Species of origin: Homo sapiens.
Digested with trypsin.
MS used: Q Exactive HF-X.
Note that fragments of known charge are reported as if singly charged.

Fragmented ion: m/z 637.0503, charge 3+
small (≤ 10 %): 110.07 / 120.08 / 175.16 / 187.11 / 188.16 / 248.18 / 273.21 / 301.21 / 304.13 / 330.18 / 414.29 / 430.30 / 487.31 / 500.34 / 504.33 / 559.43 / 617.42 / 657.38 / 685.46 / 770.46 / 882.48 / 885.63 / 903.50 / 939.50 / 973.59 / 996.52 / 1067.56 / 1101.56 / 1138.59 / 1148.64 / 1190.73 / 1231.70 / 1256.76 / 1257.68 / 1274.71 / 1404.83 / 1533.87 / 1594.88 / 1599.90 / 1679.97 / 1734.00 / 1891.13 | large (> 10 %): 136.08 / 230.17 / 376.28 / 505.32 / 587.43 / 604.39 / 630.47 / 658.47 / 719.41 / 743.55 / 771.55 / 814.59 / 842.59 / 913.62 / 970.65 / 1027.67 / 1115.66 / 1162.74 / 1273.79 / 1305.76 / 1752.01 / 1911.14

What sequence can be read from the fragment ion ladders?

Precursor record: m/z 637.0503 | charge 3+ | neutral mass 1908.129 Da.

Take water plus a proton (19.018) as the start and read the y series from the C-terminus:
y1 376.28: +357.26 = K(+229.16)
y2 505.32: +129.04 = E
y3 604.39: +99.07 = V
y4 719.41: +115.02 = D
y5 882.48: +163.07 = Y
y6 939.50: +57.02 = G
y7 996.52: +57.02 = G
y8 1067.56: +71.04 = A
y9 1138.59: +71.03 = A
From the final y ion to the whole peptide (MH+): 770.55 = an open gap

b series read N-terminus first; origin at a proton (1.007):
b1 587.43: +586.42 = K(+229.16) with the terminal +229.16
b2 658.47: +71.04 = A
b3 771.55: +113.08 = L/I
b4 842.59: +71.04 = A
b5 913.62: +71.03 = A
b6 970.65: +57.03 = G
b7 1027.67: +57.02 = G
b8 1190.73: +163.06 = Y
b9 1305.76: +115.03 = D
b10 1404.83: +99.07 = V
b11 1533.87: +129.04 = E
MH+ minus water minus the last b ion: 357.26 = K(+229.16)

Peptide: [TMT6plex]-K[TMT6plex]ALAAGGYDVEK[TMT6plex] | calculated mass: 1908.129 Da. The ladders do not distinguish L from I.

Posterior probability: 0.99
Fragment assignments: 376.28 is y1+ | 505.32 is y2+ | 604.39 is y3+ | 719.41 is y4+ | 882.48 is y5+ | 939.50 is y6+ | 996.52 is y7+ | 1067.56 is y8+ | 1138.59 is y9+ | 587.43 is b1+ | 658.47 is b2+ | 771.55 is b3+ | 842.59 is b4+ | 913.62 is b5+ | 970.65 is b6+ | 1027.67 is b7+ | 1190.73 is b8+ | 1305.76 is b9+ | 1404.83 is b10+ | 1533.87 is b11+ | 487.31 is y2-H2O+ | 559.43 is a1+ | 630.47 is a2+ | 743.55 is a3+ | 814.59 is a4+ | 885.63 is a5+ | 1162.74 is a8+ | 136.08 is imm(Y) | 230.17 is whole tag